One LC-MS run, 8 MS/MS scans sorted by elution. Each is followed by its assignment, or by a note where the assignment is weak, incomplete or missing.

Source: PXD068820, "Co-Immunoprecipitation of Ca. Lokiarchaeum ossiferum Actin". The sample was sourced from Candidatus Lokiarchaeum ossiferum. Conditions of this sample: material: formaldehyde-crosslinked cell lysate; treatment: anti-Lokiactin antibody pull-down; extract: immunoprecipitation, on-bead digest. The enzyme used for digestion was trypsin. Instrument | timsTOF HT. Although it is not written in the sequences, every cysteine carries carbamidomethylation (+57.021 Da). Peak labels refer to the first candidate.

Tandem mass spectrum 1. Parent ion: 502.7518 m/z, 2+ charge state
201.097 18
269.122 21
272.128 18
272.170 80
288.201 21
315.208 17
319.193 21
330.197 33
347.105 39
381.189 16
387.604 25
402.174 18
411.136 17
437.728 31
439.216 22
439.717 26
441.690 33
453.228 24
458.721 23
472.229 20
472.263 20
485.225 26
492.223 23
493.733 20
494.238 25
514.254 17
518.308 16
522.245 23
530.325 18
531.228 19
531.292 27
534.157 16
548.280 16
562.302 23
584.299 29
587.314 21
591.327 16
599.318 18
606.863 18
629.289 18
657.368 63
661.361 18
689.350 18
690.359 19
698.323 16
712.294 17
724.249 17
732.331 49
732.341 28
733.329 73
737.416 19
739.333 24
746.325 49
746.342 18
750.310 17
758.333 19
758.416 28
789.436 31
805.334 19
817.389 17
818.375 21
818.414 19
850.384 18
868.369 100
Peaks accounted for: nothing assigned
Best hit: unknown

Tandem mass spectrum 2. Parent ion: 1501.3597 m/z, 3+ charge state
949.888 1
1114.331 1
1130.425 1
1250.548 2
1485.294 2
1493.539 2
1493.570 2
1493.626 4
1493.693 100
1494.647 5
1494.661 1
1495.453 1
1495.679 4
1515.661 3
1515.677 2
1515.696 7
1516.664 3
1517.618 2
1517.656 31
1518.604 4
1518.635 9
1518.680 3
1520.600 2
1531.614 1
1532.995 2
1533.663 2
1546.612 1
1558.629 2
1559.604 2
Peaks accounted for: nothing assigned
Best hit: unknown

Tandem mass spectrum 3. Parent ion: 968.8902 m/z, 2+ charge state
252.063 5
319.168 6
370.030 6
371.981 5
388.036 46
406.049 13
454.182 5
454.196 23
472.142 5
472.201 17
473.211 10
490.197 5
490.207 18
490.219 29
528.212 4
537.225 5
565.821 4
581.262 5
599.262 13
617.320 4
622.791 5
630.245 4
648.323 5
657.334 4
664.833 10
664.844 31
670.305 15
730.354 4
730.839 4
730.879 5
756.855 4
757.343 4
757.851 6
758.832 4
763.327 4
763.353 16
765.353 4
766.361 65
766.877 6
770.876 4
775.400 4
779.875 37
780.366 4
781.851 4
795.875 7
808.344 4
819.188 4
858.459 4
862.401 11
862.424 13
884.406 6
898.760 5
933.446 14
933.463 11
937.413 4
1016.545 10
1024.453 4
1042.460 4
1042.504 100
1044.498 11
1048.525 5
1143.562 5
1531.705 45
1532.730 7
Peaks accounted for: nothing assigned
Best hit: no peptide assigned

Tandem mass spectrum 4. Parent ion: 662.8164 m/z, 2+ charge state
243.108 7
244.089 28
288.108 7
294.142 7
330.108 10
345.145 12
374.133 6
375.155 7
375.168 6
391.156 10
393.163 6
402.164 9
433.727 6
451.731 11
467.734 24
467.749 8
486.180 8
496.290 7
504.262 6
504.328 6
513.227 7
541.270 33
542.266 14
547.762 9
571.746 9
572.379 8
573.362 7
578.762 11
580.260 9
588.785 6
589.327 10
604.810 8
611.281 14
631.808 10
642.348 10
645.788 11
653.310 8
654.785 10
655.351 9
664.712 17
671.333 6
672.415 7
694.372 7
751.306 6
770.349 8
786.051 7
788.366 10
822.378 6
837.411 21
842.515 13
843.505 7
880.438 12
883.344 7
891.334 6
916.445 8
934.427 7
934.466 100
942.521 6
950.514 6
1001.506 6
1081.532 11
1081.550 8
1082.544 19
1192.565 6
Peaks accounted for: y8 = 837.411 | y9 = 934.466 | y9²⁺ = 467.734 | y10 = 1081.532 | y10²⁺ = 541.270 | b2 = 244.089 | b3 = 391.156 | y9-H2O = 916.445 | y11-H2O = 1192.565 | b3-NH3 = 374.133
Best hit: NEFPGSCTTLAK
P(correct): 0.60

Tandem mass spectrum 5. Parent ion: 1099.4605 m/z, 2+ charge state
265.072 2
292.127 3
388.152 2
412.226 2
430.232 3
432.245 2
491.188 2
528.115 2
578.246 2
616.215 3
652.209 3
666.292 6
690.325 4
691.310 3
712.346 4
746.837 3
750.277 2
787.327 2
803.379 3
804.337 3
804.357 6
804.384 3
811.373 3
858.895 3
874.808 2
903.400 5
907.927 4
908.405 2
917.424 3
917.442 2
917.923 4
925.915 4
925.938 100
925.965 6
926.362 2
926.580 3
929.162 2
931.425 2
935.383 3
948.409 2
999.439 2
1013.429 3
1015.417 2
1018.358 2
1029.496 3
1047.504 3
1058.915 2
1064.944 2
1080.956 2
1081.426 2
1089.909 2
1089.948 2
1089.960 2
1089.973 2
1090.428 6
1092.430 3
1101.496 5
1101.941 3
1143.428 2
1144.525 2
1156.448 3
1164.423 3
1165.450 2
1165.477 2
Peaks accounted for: nothing assigned
Best hit: none found

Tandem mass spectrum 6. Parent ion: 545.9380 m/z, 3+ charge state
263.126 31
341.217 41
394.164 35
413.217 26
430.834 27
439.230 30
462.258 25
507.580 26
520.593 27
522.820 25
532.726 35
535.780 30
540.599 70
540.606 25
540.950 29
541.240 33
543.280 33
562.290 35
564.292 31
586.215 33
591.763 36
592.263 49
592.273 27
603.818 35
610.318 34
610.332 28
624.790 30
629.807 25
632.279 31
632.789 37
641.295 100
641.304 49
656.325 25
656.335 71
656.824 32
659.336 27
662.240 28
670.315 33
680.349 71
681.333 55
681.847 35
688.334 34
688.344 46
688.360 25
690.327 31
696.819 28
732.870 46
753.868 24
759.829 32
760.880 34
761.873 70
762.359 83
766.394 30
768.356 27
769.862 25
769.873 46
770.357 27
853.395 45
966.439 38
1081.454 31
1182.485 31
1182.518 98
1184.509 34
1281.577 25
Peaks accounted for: y3 = 413.217 | y7 = 966.439 | y8 = 1081.454 | y8²⁺ = 541.240 | y9 = 1182.518 | y9²⁺ = 591.763 | y10 = 1281.577 | y10²⁺ = 641.295 | y13²⁺ = 761.873 | y8-NH3²⁺ = 532.726 | y10-H2O²⁺ = 632.279 | y10-NH3²⁺ = 632.789 | y9²⁺ isotope = 592.263
Best hit: IGALVTDNYEFHEK
P(correct): 0.90
Modifications: none
Share of listed intensity explained: 25%
Protein: LL-diaminopimelate aminotransferase (NEF87_000606, A0ABY6HLD2)
Stretches of unproven order: G2-L4, N8-F11, H12-K14

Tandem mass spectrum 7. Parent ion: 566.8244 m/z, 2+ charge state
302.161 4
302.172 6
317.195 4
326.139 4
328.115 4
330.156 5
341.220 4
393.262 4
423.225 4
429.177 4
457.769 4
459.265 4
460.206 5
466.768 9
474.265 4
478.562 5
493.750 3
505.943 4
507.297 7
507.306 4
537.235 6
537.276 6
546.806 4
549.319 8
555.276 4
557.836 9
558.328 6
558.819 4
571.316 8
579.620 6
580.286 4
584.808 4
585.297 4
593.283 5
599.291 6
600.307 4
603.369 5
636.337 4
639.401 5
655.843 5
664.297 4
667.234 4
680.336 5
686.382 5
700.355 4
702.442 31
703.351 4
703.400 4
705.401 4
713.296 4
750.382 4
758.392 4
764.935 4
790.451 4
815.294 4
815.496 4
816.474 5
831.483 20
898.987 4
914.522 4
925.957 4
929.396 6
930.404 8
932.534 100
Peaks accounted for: y5 = 603.369 | y6 = 702.442 | y7 = 831.483 | y8 = 932.534 | y8²⁺ = 466.768 | b3 = 302.172 | y8-H2O = 914.522 | y8-H2O²⁺ = 457.769 | y9-H2O²⁺ = 507.297
Best hit: TVTEVELITK
P(correct): 0.90
Modifications: none
Share of listed intensity explained: 43%
Protein: Methionine aminopeptidase 1, mitochondrial (NEF87_003172, A0ABY6HVJ2)
Stretches of unproven order: T1-V2, E6-K10

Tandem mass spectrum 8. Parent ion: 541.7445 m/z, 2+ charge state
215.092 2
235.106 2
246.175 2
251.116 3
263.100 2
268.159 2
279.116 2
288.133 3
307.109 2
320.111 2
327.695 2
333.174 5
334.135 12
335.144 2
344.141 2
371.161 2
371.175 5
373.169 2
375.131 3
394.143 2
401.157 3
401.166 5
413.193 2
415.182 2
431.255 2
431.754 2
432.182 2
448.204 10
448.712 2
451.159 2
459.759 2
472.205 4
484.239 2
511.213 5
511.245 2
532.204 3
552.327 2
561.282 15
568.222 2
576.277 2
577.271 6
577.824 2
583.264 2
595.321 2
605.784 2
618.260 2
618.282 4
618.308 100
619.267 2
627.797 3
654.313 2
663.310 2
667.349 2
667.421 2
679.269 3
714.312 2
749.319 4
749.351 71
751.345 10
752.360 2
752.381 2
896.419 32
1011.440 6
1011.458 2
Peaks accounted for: nothing assigned
Best hit: unidentified